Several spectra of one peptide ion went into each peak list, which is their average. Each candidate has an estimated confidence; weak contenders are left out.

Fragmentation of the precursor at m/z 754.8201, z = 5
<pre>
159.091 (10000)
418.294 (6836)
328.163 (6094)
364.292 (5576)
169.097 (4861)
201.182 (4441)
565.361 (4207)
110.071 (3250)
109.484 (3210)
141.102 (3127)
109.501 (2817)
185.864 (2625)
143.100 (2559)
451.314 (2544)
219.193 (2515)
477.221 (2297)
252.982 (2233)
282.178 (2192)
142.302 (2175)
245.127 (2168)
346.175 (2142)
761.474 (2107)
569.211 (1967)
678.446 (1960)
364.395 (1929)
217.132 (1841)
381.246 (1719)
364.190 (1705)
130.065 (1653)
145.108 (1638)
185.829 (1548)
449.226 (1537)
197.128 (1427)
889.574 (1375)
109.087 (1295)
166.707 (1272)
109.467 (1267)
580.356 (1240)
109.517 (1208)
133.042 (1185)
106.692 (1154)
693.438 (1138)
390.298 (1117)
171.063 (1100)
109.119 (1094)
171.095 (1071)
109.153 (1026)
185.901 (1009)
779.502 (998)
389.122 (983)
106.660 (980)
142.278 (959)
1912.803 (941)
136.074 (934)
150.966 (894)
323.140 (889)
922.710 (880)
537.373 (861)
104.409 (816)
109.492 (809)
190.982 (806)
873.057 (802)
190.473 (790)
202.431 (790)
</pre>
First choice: [+304.2054]-LFLTVVNNC[+57.0215]PFTVWPAIQPNAGHPVLEK[+304.2054]
Reliability: good
Mods: an iTRAQ 8-plex tag on the N-terminus, carbamidomethylation on C9 and an iTRAQ 8-plex tag on K28
Monoisotopic mass: 3769.0639 Da
Intensity explained: 38%
Cleavages seen: 6 of 27
Ions assigned:
m/z 110.071: imm H
m/z 133.042: imm C(cam)
m/z 159.091: imm W
m/z 282.178: internal PAI
m/z 328.163: internal VNN
m/z 346.175: internal PFT
m/z 389.122: internal NNC[+57.0215]
m/z 390.298: a1
m/z 418.294: b1
m/z 451.314: y1
m/z 477.221: internal PNAGH
m/z 537.373: a2
m/z 565.361: b2
m/z 580.356: y2
m/z 678.446: b3
m/z 693.438: y3
m/z 761.474: b4-18

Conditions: The sample originates from Arabidopsis thaliana. Fragmentation was done with HCD.